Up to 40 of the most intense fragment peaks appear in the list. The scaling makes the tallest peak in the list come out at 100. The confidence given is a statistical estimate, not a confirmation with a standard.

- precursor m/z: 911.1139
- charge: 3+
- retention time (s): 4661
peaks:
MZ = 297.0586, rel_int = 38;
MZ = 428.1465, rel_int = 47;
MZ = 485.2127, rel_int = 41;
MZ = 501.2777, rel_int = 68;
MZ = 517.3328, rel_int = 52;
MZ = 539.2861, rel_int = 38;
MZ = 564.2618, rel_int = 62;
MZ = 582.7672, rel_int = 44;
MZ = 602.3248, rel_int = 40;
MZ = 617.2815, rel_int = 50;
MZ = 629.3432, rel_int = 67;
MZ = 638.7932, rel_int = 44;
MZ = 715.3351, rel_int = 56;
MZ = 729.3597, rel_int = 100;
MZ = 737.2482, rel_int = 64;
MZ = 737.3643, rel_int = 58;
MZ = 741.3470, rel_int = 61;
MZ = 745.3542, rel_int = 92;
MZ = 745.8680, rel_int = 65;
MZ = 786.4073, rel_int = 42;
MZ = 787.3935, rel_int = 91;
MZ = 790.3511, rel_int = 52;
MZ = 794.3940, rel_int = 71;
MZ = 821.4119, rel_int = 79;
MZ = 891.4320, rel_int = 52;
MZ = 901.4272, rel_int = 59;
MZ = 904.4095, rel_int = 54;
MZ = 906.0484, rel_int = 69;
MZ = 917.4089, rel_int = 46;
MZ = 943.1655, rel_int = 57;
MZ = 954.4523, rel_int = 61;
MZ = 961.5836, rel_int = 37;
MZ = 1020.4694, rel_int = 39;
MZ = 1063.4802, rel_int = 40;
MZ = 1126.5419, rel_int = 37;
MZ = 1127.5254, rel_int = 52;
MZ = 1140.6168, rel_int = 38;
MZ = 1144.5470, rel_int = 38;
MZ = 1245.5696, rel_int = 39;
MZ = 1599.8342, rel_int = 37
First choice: NMVTGAAQM(ox)DGAILVVAATDGPMPQTR
Match confidence: 40%
Next best: NM(ox)VTGAAQMDGAILVVAATDGPMPQTR [20%]
The doubt is over which residue is modified.
Neutral mass: 2730.320 Da
Explained peaks, taking the likeliest candidate:
485.2127	b(5)-H2O
501.2777	y(4)
564.2618	y(11)-NH3++
729.3597	y(6)
786.4073	y(7)
901.4272	y(8)
1126.5419	y(11)-H2O
1127.5254	y(11)-NH3
1144.5470	y(11)

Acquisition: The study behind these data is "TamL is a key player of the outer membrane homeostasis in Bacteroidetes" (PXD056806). Sampled organism(s): Flavobacterium johnsoniae. Experimental condition: medium: CYE medium. Enzyme: trypsin. For these measurements the instrument was timsTOF Pro.